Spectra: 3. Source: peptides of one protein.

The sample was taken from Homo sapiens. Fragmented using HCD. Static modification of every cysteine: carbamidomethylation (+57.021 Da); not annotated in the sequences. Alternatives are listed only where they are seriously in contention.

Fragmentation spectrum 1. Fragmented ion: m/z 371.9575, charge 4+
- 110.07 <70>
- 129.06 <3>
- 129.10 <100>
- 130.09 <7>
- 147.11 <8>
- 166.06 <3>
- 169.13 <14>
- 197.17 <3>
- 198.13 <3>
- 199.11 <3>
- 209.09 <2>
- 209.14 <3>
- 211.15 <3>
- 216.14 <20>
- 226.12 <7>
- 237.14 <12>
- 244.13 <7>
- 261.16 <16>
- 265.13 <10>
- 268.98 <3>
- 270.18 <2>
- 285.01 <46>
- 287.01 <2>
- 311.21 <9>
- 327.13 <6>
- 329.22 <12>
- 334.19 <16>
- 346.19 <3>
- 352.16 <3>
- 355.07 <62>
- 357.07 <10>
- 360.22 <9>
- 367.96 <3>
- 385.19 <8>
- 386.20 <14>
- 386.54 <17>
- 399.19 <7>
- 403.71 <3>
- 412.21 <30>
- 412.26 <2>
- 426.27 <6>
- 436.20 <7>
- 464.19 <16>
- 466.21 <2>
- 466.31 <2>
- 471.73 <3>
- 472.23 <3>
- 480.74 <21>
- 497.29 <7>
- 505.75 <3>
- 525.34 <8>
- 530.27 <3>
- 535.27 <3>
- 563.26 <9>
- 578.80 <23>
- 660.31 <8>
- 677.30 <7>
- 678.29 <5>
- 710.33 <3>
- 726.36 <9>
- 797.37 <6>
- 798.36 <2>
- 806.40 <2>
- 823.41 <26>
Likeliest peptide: SKIPVHPNDHVNK
Certainty: secure
Peaks accounted for:
mz,ion
110.07,Imm-H
129.10,y1-H2O
130.09,y1-NH3
147.11,y1
198.13,b2-H2O
199.11,b2-NH3
209.14,int(VH-CO)
211.15,int(IP)
216.14,b2
237.14,int(VH)
244.13,y2-NH3
261.16,y2
311.21,b3-H2O
327.13,int(PND)
329.22,b3
334.19,int(PVH)
352.16,int(DHV)
360.22,y3
386.20,y10^3+
386.54,y10^3+ isotope
412.21,y7^2+
426.27,b4
464.19,int(HPND)
466.21,int(NDHV)
471.73,y8-H2O^2+
472.23,y8-NH3^2+
480.74,y8^2+
497.29,y4
525.34,b5
530.27,y9^2+
563.26,int(PNDHV)
578.80,y10^2+
660.31,int(PVHPND)
677.30,int(PNDHVN)
726.36,y6
823.41,y7

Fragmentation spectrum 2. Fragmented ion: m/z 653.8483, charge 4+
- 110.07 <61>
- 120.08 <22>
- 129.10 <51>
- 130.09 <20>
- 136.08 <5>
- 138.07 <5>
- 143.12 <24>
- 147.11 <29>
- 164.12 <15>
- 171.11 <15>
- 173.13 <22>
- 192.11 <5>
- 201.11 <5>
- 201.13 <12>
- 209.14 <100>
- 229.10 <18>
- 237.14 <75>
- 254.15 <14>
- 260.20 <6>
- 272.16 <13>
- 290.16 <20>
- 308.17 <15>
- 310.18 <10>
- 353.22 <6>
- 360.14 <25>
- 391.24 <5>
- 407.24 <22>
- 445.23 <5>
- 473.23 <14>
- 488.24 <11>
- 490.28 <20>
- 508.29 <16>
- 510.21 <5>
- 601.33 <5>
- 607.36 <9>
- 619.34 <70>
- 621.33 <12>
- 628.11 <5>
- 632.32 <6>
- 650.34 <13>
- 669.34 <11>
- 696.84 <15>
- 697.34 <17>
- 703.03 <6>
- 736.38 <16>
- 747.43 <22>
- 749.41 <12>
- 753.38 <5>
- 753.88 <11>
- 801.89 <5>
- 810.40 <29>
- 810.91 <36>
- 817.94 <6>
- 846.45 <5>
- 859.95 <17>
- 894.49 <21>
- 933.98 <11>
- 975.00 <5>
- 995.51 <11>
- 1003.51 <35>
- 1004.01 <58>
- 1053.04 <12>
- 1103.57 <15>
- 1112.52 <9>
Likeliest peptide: HVAVTVGGSNGHFELNVFKPMMIK
Certainty: secure
Peaks accounted for:
mz,ion
110.07,Imm-H
120.08,Imm-F
129.10,y1-H2O
130.09,y1-NH3
143.12,int(VA-CO)
147.11,y1
171.11,int(VA)
173.13,int(VT-CO)
201.11,int(PM-CO)
201.13,int(VT)
209.14,a2
229.10,int(PM)
237.14,b2
254.15,int(AVT-H2O)
260.20,y2
272.16,int(AVT)
290.16,b3-H2O
308.17,b3
310.18,y5^2+
360.14,int(PMM)
391.24,y3
407.24,b4
473.23,int(PMMI)
488.24,int(KPMM)
490.28,b5-H2O
508.29,b5
607.36,b6
619.34,y5
632.32,b13^2+
650.34,y17^3+
669.34,y18^3+
696.84,b14^2+
697.34,b14^2+ isotope
747.43,y6
753.38,b15^2+
801.89,b16-NH3^2+
810.40,b16^2+
810.91,b16^2+ isotope
859.95,b17^2+
894.49,y7
975.00,y17^2+
1003.51,y18^2+
1004.01,y18^2+ isotope
1053.04,y19^2+
1103.57,y20^2+

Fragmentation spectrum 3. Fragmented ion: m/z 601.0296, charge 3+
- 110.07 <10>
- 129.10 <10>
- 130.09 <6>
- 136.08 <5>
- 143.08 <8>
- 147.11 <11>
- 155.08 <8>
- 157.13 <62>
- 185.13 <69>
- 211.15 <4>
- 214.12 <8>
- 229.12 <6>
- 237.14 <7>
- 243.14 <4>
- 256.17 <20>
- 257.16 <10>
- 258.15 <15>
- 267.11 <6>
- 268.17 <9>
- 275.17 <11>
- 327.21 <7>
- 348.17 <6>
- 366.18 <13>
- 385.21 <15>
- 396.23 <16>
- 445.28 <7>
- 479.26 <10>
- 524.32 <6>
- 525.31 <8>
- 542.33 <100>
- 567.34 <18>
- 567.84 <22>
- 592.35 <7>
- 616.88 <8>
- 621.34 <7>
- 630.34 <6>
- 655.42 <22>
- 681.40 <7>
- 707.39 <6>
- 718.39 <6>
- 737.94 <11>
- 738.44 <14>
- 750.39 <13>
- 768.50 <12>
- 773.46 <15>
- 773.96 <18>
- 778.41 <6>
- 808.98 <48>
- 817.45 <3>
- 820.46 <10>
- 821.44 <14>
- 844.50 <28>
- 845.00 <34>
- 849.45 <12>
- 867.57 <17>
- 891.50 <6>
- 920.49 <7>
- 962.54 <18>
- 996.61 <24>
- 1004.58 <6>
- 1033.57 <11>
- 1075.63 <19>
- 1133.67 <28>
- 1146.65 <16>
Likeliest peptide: IAAAIEVHEVLLPGLQK
Certainty: secure
Peaks accounted for:
mz,ion
110.07,Imm-H
129.10,y1-H2O
130.09,y1-NH3
143.08,int(AA)
147.11,y1
155.08,int(PG)
157.13,a2
185.13,b2
211.15,int(LP)
214.12,int(AAA)
229.12,int(EV)
237.14,int(VH)
243.14,int(IE)
256.17,b3
257.16,y2-H2O
258.15,y2-NH3
267.11,int(HE)
268.17,int(LPG)
275.17,y2
327.21,b4
348.17,int(EVH-H2O)
366.18,int(EVH)
385.21,int(AAIE)
396.23,int(PGLQ)
445.28,y4
479.26,int(IEVH)
525.31,y5-NH3
542.33,y5
567.34,y10^2+
567.84,y10^2+ isotope
616.88,y11^2+
655.42,y6
681.40,y12^2+
737.94,y13^2+
738.44,y13^2+ isotope
768.50,y7
773.46,y14^2+
773.96,y14^2+ isotope
808.98,y15^2+
844.50,y16^2+
845.00,y16^2+ isotope
867.57,y8
996.61,y9
1033.57,b10
1133.67,y10
1146.65,b11

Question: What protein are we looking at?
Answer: Fumarate hydratase, mitochondrial (FH, P07954).

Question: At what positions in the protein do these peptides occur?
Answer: SKIPVHPNDHVNK (171-183), IAAAIEVHEVLLPGLQK (197-213), HVAVTVGGSNGHFELNVFKPMMIK (391-414).

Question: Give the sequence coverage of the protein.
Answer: 54 of its 510 residues (11%).